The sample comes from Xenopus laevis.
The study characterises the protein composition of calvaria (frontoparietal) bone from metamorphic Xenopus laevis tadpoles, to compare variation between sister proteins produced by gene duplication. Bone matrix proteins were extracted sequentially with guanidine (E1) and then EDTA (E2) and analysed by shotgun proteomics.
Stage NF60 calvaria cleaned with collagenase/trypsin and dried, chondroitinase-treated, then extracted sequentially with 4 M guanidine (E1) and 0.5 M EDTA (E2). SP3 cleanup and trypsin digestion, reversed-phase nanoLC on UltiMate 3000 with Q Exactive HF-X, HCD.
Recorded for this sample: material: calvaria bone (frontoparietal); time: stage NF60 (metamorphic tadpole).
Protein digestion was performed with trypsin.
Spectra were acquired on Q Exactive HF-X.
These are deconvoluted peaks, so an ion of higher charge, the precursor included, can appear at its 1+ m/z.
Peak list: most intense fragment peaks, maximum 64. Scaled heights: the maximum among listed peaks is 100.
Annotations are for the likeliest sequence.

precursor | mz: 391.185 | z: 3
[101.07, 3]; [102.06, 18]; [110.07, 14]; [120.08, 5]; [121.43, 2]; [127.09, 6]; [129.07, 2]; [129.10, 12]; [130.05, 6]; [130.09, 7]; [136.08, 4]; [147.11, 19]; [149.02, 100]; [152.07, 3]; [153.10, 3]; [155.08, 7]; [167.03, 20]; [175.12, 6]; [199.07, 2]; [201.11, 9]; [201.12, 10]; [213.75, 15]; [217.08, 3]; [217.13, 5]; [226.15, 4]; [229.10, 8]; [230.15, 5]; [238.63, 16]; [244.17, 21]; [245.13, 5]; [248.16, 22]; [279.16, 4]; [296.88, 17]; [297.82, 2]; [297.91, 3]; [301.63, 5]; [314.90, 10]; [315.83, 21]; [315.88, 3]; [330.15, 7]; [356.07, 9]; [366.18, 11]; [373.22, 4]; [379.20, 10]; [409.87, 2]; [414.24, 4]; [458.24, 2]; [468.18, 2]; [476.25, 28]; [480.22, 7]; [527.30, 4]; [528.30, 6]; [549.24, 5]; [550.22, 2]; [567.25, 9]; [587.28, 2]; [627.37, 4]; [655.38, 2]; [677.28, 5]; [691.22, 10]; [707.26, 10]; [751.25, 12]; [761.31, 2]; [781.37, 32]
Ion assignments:
y1 +K: 147.11
y2 +T: 248.16
y3 +M: 379.20
y4 +P: 476.25
y4 2+: 238.63
b3 +DLH: 366.18
b4 +N: 480.22
b5 +S: 567.25
y1-H2O: 129.10
y1-NH3: 130.09
y2-H2O: 230.15
y4-H2O: 458.24
y5-H2O: 587.28
b5-H2O: 549.24
b5-NH3: 550.22
a2: 201.12
internal PMT: 330.15
internal HNSE: 468.18
immonium E: 102.06
immonium H: 110.07
Top candidate: DLHNSEPMTK
How sure: near certain
Modified residues: none
Share of listed intensity explained: 34%
Precursor neutral mass: 1170.533 Da
Residues whose order the peaks leave open: D1-H3